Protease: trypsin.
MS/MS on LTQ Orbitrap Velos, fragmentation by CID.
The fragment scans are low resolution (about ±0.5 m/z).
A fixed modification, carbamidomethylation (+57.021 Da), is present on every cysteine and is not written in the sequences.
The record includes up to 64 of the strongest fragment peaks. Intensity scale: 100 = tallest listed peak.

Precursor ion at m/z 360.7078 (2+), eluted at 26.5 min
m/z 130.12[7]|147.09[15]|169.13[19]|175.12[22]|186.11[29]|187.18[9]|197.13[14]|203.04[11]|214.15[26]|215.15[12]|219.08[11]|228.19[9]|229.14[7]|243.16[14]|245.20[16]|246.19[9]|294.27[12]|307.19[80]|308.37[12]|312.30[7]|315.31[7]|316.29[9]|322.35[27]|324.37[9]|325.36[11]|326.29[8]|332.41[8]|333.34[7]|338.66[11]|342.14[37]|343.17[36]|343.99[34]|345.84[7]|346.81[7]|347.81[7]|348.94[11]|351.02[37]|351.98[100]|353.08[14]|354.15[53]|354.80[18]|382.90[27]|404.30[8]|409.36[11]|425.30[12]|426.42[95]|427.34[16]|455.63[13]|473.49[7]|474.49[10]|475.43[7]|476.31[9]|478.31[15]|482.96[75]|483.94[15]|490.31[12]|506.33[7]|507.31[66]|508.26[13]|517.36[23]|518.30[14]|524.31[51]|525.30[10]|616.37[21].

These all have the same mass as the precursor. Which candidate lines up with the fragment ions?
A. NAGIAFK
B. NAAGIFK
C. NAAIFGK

A: NAGIAFK.

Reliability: high, 90%
Assignments: 130.12 y1-NH3 | 147.09 y1 | 169.13 b2-NH3 | 186.11 b2 | 243.16 b3 | 294.27 y2 | 351.98 prec-H2O^2+ | 478.31 y4